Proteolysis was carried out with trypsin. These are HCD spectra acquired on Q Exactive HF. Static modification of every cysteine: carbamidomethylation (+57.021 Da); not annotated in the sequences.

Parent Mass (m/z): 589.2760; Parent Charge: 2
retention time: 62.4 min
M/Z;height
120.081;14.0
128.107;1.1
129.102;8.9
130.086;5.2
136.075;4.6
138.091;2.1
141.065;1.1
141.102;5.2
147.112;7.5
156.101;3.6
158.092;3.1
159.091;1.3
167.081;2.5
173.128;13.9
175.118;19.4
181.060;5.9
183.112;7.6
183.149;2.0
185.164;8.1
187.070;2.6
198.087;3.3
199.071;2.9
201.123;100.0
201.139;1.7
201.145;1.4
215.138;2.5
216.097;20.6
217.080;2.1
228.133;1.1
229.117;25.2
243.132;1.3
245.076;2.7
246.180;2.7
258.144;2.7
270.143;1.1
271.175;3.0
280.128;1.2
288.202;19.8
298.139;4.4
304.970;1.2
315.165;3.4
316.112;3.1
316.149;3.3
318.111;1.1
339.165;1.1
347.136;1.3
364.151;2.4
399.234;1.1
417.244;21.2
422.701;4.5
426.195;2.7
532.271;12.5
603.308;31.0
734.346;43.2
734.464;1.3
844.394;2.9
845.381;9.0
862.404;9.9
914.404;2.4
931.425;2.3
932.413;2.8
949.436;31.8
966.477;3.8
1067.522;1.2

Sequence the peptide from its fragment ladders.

Neutral precursor mass: 1176.537 Da, from m/z 589.2760 at charge 2+.

We read the y series from the C-terminus, starting from water plus a proton (19.018):
y1 175.118: +156.100 = R
y2 288.202: +113.084 = L/I
y3 417.244: +129.042 = E
y4 532.271: +115.027 = D
y5 603.308: +71.037 = A
y6 734.346: +131.038 = M
y7 862.404: +128.058 = Q
y8 949.436: +87.032 = S
Mass difference, last y ion to MH+: 228.11 = a mass that would fit D + L/I, or E + V, or M + P

b ladder from the N-terminus, baseline proton = 1.007:
b2 229.117: +228.110 = a mass that would fit D + L/I, or E + V, or M + P
b3 316.149: +87.032 = S

These singly charged ions give only part of the sequence: [gap 228.110]SQMADELR. Read L as L or I.

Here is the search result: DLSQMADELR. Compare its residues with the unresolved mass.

Gap 228.110 -> DL (228.111)
The whole peptide comes to 1176.544 Da, against 1176.537 measured.

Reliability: secure
Assigned peaks:
- a2, 201.123
- y6, 734.346
- y8, 949.436
- y5, 603.308
- b2, 229.117
- y3, 417.244
- internal-SQ, 216.097
- y2, 288.202
- y1, 175.118
- y4, 532.271
- y7, 862.404
- y7-NH3, 845.381
- y7-H2O^2, 422.701
- b3-H2O, 298.139
- b3, 316.149
- internal-SQ-H2O, 198.087
- y1-NH3, 158.092
- internal-ADE, 316.112
- y2-NH3, 271.175
- y7-H2O, 844.394
- y8-NH3, 932.413
- internal-DE, 245.076
- b4-H2O, 426.195
- internal-AD, 187.070
- internal-EL-CO, 215.138
- y8-H2O, 931.425
- internal-DE-CO, 217.080
- internal-EL, 243.132
- internal-SQM, 347.136
- y3-H2O, 399.234
- internal-MAD, 318.111